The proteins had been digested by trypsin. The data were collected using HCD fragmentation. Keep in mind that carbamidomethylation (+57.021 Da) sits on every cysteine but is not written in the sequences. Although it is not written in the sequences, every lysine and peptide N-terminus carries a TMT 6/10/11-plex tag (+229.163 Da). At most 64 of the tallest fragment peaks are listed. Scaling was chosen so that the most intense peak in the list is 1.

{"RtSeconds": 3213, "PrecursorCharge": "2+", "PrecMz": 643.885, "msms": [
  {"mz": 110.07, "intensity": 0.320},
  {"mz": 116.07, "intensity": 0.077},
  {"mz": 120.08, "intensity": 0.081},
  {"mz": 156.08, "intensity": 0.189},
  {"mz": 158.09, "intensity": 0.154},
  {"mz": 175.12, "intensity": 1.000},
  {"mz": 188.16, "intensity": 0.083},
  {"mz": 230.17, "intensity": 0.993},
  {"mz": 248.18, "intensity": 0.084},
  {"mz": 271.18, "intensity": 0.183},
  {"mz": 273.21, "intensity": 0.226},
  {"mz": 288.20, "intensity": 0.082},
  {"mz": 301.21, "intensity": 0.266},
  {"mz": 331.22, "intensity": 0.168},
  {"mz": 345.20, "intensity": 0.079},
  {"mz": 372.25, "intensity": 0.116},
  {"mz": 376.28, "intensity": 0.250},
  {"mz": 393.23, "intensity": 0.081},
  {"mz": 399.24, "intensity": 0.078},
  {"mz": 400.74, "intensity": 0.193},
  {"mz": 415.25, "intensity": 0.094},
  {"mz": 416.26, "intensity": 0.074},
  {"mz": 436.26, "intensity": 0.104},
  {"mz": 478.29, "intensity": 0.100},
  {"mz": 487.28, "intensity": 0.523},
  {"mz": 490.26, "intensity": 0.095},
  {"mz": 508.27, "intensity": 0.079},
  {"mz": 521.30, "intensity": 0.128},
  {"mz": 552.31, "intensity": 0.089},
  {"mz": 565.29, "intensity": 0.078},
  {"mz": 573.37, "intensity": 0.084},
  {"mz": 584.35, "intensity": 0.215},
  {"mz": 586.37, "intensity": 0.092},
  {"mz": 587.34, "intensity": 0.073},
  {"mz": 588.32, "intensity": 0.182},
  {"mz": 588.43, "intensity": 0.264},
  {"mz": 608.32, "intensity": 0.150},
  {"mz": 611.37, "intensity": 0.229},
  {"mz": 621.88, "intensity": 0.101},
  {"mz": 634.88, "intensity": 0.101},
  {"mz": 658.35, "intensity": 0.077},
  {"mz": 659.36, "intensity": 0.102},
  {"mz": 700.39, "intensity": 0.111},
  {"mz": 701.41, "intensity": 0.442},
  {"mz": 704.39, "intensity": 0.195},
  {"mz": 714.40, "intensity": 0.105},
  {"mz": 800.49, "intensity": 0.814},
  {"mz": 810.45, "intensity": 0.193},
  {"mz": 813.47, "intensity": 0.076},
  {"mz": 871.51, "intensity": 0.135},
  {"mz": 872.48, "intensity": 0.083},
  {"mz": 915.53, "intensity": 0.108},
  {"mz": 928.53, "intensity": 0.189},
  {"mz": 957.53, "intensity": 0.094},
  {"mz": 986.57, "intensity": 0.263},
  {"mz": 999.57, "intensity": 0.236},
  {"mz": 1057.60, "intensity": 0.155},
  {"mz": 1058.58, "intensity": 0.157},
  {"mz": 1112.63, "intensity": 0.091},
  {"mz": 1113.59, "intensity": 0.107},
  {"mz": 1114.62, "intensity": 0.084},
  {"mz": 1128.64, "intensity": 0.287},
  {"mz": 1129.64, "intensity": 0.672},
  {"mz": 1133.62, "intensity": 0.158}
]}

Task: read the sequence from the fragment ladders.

The neutral mass calculated from the precursor m/z 643.885 and charge 2+ is 1285.755 Da.

Starting from water plus a proton (19.018), the y series reads from the C-terminus:
y1 175.12: +156.10 = R
y2 288.20: +113.08 = L/I
y? 416.26: +128.06 = a gap that could be Q, or A + G
y? 586.37: +170.11 = a gap that could be A + V, or G + L/I
y? 800.49: +214.12 = a gap that could be L/I + T
y? 915.53: +115.04 = D
y? 986.57: +71.04 = A
Remainder from the last y ion to MH+: 300.19 = A with the terminal +229.16

Reading the b ions from the N-terminus, with a proton (1.007) as the start:
b1 301.21: +300.20 = A with the terminal +229.16
b2 372.25: +71.04 = A
b3 487.28: +115.03 = D
b4 588.32: +101.04 = T
b5 701.41: +113.09 = L/I
b7 871.51: +170.10 = a gap that could be A + V, or G + L/I
b8 928.53: +57.02 = G
b9 999.57: +71.04 = A
Interval from the last b ion to the full peptide (MH+ less H2O): 269.18 = a gap that could be L/I + R

Combined: AADTL<gap 170.10>GALR. These steps give only the mass of each gap. I and L are not distinguished.

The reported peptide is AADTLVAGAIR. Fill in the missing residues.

170.10 Da is VA, whose residues add up to 170.106.
Whole peptide: calculated 1285.756 Da, measured 1285.755.

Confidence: 0.99
Fragment annotation: 175.12 -> y1 | 288.20 -> y2 | 416.26 -> y4 | 586.37 -> y6 | 800.49 -> y8 | 915.53 -> y9 | 986.57 -> y10 | 301.21 -> b1 | 372.25 -> b2 | 487.28 -> b3 | 588.32 -> b4 | 701.41 -> b5 | 871.51 -> b7 | 928.53 -> b8 | 999.57 -> b9 | 158.09 -> y1-NH3 | 271.18 -> y2-NH3 | 399.24 -> y4-NH3 | 273.21 -> a1 | 634.88 -> precursor-H2O^2+ | 230.17 -> intact tag